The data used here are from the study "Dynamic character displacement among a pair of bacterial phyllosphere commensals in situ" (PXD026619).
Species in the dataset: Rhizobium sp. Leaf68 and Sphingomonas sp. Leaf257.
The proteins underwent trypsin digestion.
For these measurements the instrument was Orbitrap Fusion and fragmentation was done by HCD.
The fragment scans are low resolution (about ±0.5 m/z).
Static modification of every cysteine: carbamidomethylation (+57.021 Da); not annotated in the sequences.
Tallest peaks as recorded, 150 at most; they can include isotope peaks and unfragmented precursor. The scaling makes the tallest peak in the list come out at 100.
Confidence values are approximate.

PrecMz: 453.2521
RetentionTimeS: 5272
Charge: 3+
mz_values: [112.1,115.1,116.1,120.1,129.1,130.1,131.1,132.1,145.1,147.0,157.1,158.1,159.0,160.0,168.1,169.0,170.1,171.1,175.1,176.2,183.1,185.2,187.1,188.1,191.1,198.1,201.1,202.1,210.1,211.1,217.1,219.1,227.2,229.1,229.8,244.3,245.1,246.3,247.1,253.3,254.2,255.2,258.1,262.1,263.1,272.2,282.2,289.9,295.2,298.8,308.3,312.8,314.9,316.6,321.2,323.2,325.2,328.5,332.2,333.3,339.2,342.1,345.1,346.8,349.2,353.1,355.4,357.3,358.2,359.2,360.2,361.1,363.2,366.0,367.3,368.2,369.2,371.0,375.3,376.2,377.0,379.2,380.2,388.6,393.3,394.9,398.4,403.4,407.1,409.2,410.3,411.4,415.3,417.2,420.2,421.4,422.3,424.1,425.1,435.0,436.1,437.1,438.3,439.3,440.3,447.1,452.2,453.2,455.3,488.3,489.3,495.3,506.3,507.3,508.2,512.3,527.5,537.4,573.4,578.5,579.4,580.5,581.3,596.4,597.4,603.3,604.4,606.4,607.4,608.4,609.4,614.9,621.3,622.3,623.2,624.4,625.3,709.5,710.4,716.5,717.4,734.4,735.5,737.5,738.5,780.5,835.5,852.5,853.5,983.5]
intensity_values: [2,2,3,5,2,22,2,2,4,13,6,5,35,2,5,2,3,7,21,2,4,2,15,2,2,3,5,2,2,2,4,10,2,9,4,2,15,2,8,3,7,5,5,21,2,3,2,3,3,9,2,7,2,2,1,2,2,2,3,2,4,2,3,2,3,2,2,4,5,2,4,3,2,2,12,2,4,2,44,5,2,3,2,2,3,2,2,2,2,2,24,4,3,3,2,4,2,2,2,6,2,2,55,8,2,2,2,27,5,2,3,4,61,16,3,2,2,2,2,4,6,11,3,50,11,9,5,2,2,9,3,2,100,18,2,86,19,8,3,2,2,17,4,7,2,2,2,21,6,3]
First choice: RPLAWLDMISR - confident
Modifications: none | Elemental formula: C61H100N18O15S | Precursor mass error: +0.6 ppm | Cleavages seen: 9 of 10 | Observed mass: 1356.734 Da | Stretches of unproven order: R1-P2
Labelled peaks: 175.1 (y1) | 262.1 (y2) | 375.3 (y3) | 506.3 (y4) | 621.3 (y5) | 734.4 (y6) | 254.2 (b2) | 367.3 (b3) | 438.3 (b4) | 624.4 (b5) | 737.5 (b6) | 852.5 (b7) | 983.5 (b8) | 245.1 (y2-NH3) | 603.3 (y5-H2O) | 129.1 (a1) | 410.3 (a4) | 159.0 (immonium W) | 368.2 (b3 M+1) | 376.2 (y3 M+1) | 439.3 (b4 M+1) | 507.3 (y4 M+1) | 604.4 (y5-H2O M+1) | 622.3 (y5 M+1) | 625.3 (b5 M+1) | 735.5 (y6 M+1) | 738.5 (b6 M+1) | 853.5 (b7 M+1)